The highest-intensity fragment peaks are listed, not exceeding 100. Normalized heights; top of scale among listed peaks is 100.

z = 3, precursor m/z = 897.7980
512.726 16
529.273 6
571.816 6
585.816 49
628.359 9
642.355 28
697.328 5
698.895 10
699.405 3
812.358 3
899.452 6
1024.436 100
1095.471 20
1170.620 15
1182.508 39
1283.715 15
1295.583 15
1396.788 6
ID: YGIEVGRPANLLLLSAPDDYEMVR (90%)
Elemental formula: C120H191N31O37S
Theoretical neutral mass: 2690.3738 Da
Share of listed intensity explained: 93%
Cleavages seen: 9 of 23
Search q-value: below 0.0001
Protein: Cytosine deaminase / isoguanine deaminase (codA, Q88I13)
Protein's organism: Pseudomonas putida
Measured neutral mass: 2690.372 Da
What each peak is: 697.328 -> y5; 812.358 -> y6; 1024.436 -> y8; 512.726 -> y8^2; 1095.471 -> y9; 1182.508 -> y10; 1295.583 -> y11; 529.273 -> b10^2; 1170.620 -> b11; 585.816 -> b11^2; 1283.715 -> b12; 642.355 -> b12^2; 1396.788 -> b13; 698.895 -> b13^2

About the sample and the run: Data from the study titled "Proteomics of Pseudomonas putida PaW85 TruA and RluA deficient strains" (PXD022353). This sample is of Pseudomonas putida KT2440 origin. Sample conditions: strain: PaW85 (KT2440 isogenic); material: whole cells; genotype: wild type; medium: M9 glucose + casamino acids; time: mid-log phase. Protease used: trypsin. Spectra were acquired on LTQ Orbitrap XL.